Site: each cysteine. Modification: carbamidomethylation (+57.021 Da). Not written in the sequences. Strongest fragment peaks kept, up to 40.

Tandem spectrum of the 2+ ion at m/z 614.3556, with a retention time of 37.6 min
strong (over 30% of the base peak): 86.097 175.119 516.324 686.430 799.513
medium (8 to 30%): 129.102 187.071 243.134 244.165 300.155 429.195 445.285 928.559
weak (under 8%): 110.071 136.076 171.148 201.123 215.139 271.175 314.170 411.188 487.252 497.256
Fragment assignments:
L/I immonium: 86.10
y1: 175.12
b2: 187.07
int IE-CO: 215.14
int IE: 243.13
int AAK: 271.18
b3: 300.16
int ELA: 314.17
b4-H2O: 411.19
b4: 429.20
y4: 445.29
y5: 516.32
y7: 686.43
y8: 799.51
y9: 928.56
Rank 1: ADIELAVAAAKR
Match confidence: firm
Could also be: none in contention
Mods: none; Elemental formula: C53H94N16O17; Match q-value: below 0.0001; Order not shown by the fragments: A1-D2, A6-V7, A9-K11

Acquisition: The origin of the sample is Microbacterium sp. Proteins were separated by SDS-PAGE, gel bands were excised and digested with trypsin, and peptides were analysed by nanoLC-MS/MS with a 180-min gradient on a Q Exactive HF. Experimental condition: strain: HG3. The proteins underwent trypsin digestion. What were the spectra measured on? Q Exactive HF.